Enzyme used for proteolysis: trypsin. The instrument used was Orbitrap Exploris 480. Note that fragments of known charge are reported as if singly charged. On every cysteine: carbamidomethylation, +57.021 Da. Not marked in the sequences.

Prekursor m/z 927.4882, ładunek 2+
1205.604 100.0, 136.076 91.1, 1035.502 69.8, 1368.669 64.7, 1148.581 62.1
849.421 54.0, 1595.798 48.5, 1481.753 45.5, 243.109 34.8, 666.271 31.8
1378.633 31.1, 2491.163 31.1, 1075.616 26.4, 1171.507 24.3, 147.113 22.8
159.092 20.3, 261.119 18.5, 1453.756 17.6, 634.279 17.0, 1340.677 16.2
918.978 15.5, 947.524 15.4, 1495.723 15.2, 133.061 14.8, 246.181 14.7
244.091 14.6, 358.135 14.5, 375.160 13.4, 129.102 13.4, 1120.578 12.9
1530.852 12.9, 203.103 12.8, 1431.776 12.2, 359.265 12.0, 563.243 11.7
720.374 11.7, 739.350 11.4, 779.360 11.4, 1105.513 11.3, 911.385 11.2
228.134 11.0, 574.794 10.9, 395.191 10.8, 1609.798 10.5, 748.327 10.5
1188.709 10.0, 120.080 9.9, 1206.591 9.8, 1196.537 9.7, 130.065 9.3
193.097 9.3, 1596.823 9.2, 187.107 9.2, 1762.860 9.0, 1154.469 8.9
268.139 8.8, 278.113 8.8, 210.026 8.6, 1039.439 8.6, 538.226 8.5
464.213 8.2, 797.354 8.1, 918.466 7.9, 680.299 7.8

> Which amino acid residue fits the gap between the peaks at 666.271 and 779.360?
The residue matching the gap of 113.089 is leucine or isoleucine (L/I), residue mass 113.084.

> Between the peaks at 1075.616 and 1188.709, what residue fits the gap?
Subtraction gives 113.093, which matches the residue mass of leucine or isoleucine (L/I) (113.084).

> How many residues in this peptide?
Residue count: 16.

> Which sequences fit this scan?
{"[Gln->pyro-Glu]-QPDVNELKECLSVLVK": "confident, 99%"}

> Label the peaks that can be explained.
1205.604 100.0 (?), 136.076 91.1 (?), 1035.502 69.8 (?), 1368.669 64.7 (?), 1148.581 62.1 (?)
849.421 54.0 (?), 1595.798 48.5 (?), 1481.753 45.5 (?), 243.109 34.8 (?), 666.271 31.8 (b(6))
1378.633 31.1 (b(12)-H2O), 2491.163 31.1 (?), 1075.616 26.4 (y(9)), 1171.507 24.3 (?), 147.113 22.8 (y(1))
159.092 20.3 (?), 261.119 18.5 (?), 1453.756 17.6 (?), 634.279 17.0 (?), 1340.677 16.2 (?)
918.978 15.5 (prec-NH3²⁺), 947.524 15.4 (y(8)), 1495.723 15.2 (b(13)), 133.061 14.8 (?), 246.181 14.7 (y(2))
244.091 14.6 (?), 358.135 14.5 (?), 375.160 13.4 (?), 129.102 13.4 (y(1)-H2O), 1120.578 12.9 (?)
1530.852 12.9 (y(13)), 203.103 12.8 (?), 1431.776 12.2 (y(12)), 359.265 12.0 (y(3)), 563.243 11.7 (?)
720.374 11.7 (?), 739.350 11.4 (b(13)-H2O²⁺), 779.360 11.4 (b(7)), 1105.513 11.3 (?), 911.385 11.2 (?)
228.134 11.0 (?), 574.794 10.9 (?), 395.191 10.8 (?), 1609.798 10.5 (?), 748.327 10.5 (?)
1188.709 10.0 (y(10)), 120.080 9.9 (?), 1206.591 9.8 (?), 1196.537 9.7 (b(10)), 130.065 9.3 (?)
193.097 9.3 (?), 1596.823 9.2 (?), 187.107 9.2 (?), 1762.860 9.0 (?), 1154.469 8.9 (?)
268.139 8.8 (?), 278.113 8.8 (?), 210.026 8.6 (?), 1039.439 8.6 (?), 538.226 8.5 (?)
464.213 8.2 (?), 797.354 8.1 (?), 918.466 7.9 (prec-H2O²⁺), 680.299 7.8 (?)